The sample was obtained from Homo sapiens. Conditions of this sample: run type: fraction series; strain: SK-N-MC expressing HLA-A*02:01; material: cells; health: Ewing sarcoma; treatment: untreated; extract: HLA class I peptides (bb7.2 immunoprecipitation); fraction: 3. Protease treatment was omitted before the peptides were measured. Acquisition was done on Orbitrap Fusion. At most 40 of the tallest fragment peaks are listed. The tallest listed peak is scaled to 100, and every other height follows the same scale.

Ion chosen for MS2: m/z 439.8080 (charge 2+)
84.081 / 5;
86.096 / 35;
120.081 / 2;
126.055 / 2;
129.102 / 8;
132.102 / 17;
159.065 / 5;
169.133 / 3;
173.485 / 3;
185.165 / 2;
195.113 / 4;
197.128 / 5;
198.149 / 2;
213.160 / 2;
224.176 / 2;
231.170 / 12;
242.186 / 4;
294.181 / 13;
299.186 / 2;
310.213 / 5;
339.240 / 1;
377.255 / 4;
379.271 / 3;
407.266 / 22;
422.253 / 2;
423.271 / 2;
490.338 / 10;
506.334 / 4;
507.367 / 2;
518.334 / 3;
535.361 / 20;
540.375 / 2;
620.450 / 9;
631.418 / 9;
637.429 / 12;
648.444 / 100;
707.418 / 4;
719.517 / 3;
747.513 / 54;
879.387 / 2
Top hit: KLPPVLVL
How sure: 0.98
Mods: none
Calculated monoisotopic mass: 877.6001 Da
Precursor mass error: +1.6 ppm
Bond coverage: 5 of 7
Protein match: Ubiquitin carboxyl-terminal hydrolase 10 (USP10, Q14694)
Position in protein: 677-684
Protein's organism: Homo sapiens
Observed mass: 877.601 Da
Residues whose order the peaks leave open: K1-L2, P4-V5
Peak identities:
ion	m/z
b6	648.444
b7	747.513
L/I immonium	86.096
LPPV internal	407.266
b5	535.361
y1	132.102
PPV internal	294.181
y2	231.170
y6	637.429
b6-NH3	631.418
a6	620.450
K-NH3 immonium	84.081
PVL internal	310.213
PV internal	197.128
PP internal	195.113
PPVLV internal	506.334
b2	242.186
b5-NH3	518.334
PV-CO internal	169.133
a7	719.517
y5	540.375
y2-H2O	213.160
b2-H2O	224.176
a5	507.367
b3	339.240